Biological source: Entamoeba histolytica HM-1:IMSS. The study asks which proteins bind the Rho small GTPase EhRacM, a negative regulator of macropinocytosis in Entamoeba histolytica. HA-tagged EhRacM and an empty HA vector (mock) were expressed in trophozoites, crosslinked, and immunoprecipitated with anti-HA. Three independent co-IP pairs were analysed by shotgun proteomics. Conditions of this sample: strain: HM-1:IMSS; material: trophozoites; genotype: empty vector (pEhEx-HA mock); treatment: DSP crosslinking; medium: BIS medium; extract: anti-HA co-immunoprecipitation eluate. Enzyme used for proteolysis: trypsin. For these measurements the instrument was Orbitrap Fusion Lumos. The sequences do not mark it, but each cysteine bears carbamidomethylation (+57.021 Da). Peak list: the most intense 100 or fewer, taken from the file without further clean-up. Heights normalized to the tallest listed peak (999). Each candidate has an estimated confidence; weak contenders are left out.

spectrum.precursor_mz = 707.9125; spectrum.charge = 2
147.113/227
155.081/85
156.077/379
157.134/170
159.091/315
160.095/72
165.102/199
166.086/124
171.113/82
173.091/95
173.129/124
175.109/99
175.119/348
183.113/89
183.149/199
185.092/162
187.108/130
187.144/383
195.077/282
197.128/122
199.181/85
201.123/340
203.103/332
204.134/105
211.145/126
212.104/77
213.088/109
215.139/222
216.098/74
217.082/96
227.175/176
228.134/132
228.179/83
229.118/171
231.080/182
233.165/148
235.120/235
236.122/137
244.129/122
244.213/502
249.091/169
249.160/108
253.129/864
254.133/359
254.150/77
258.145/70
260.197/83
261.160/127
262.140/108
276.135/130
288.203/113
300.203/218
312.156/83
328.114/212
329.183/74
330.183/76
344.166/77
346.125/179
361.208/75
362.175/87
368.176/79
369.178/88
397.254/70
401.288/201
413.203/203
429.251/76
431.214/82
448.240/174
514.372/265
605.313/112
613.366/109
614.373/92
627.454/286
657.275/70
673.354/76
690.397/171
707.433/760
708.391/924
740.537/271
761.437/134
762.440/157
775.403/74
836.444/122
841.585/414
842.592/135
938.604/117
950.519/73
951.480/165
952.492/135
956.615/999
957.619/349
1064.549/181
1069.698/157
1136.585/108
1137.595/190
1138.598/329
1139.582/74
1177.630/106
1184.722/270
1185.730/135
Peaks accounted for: 175.119: y1 +R, 288.203: y2 +L, 401.288: y3 +I, 514.372: y4 +I, 627.454: y5 +L, 740.537: y6 +L, 841.585: y7 +T, 956.615: y8 +D, 1069.698: y9 +I, 1184.722: y10 +D, 346.125: b3 +ETD, 938.604: y8-H2O, 213.088: b2-H2O, 328.114: b3-H2O, 657.275: b6-H2O, 203.103: a2, 842.592: y7 M+1, 957.619: y8 M+1, 1185.730: y10 M+1
Putative peptide: ETDIDTLLIILR [confident, 99%]
Modifications: none; Chemical formula: C63H111N15O21; Calculated mass: 1413.8079 Da; Cleavages seen: 10 of 11; Protein: Uncharacterized protein (EHI_086560, C4M8Z2); Order taken from the database: E1-T2